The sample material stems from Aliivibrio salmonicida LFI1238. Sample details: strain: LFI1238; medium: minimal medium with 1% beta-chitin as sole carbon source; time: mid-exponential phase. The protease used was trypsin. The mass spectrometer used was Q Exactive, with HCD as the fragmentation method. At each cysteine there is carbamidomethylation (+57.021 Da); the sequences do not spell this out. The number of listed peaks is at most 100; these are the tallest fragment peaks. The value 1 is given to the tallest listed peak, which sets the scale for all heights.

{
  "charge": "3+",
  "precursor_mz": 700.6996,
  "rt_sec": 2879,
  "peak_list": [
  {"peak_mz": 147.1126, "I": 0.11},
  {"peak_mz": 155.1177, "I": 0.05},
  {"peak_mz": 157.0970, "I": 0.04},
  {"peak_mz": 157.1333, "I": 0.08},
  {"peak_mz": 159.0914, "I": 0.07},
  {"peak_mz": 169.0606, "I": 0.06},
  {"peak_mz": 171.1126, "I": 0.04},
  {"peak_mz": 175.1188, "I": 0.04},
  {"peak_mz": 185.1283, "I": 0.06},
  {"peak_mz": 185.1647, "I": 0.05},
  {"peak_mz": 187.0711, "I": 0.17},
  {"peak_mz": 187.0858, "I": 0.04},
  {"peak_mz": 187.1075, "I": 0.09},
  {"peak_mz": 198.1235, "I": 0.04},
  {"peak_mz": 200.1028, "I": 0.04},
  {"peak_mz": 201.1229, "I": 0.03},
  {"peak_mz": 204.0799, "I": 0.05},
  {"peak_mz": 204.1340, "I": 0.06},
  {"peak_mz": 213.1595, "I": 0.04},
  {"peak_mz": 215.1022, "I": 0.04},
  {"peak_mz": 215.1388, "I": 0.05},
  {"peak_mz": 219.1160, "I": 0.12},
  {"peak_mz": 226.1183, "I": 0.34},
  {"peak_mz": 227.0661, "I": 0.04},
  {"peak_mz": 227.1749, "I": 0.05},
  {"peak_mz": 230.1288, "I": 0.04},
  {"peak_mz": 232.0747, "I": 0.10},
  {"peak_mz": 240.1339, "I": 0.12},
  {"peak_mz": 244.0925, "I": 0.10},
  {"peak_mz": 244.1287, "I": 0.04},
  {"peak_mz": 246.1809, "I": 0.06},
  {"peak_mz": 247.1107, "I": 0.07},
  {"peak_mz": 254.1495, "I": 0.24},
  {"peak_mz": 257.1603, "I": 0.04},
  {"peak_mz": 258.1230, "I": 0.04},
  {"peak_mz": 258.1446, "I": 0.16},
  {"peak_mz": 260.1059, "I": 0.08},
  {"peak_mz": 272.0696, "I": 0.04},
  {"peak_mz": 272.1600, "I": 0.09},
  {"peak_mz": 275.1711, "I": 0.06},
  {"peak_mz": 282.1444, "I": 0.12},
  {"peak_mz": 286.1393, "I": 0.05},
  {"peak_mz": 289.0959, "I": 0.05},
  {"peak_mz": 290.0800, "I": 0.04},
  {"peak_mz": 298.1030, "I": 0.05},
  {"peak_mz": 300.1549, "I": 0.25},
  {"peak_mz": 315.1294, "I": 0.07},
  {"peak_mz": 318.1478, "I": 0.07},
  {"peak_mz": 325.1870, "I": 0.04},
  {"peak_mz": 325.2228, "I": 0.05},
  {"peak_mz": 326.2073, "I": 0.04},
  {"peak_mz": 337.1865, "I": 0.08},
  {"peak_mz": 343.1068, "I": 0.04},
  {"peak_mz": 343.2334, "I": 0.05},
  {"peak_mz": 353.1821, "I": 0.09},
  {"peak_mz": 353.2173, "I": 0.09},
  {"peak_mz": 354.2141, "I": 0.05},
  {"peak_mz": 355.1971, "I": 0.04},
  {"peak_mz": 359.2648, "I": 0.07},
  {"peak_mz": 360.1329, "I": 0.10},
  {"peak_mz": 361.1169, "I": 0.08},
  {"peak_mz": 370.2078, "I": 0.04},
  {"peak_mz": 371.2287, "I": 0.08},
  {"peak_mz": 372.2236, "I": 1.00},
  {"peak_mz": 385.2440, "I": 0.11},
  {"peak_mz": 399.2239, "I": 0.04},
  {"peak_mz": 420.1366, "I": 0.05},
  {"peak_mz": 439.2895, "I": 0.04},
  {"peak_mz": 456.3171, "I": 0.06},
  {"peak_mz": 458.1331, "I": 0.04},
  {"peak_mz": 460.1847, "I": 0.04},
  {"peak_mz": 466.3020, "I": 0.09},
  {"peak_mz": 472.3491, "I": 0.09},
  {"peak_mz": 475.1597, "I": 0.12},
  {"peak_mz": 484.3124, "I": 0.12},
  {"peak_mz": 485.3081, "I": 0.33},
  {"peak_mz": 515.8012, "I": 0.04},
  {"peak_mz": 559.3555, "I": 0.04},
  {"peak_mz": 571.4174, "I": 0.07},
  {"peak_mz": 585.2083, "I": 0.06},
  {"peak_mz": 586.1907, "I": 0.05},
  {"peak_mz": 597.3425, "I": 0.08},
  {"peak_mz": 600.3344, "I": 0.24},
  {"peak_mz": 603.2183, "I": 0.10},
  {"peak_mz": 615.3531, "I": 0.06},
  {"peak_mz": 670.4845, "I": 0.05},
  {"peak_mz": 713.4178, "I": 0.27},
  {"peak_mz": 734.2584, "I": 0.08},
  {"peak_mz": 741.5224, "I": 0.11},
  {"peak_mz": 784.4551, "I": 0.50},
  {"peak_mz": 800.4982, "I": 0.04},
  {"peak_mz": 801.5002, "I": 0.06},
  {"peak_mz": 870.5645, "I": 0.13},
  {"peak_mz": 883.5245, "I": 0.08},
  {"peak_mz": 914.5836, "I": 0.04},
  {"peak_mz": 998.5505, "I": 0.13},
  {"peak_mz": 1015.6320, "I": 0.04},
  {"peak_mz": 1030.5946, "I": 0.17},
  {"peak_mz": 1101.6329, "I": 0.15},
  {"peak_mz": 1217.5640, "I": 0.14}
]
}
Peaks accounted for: 147.11 is y1, 275.17 is y2, 372.22 is y3, 485.31 is y4, 600.33 is y5, 713.42 is y6, 784.46 is y7, 883.52 is y8, 998.55 is y9, 157.10 is b2, 258.14 is b3, 371.23 is b4, 484.31 is b5, 615.35 is b6, 1217.56 is b11, 257.16 is y2-H2O, 354.21 is y3-H2O, 355.20 is y3-NH3, 240.13 is b3-H2O, 353.22 is b4-H2O, 466.30 is b5-H2O, 597.34 is b6-H2O, 343.23 is a4, 456.32 is a5, 254.15 is int. GTL-H2O, 272.16 is int. GTL, 286.14 is int. DVA, 300.15 is int. AID, 315.13 is int. AQD, 360.13 is int. QCA, 385.24 is int. GTLL, 399.22 is int. DVAI, 420.14 is int. MQC, 475.16 is int. CAQD
Plausible peptides:
1. VGTLLMQCAQDVAIDLPQK	99%
Mods: only the fixed ones
Calculated monoisotopic mass: 2099.0755 Da
Protein: Exported protein (VSAL_II0512, B6ERD3)
Protein positions: 83-101
Precursor neutral mass: 2099.077 Da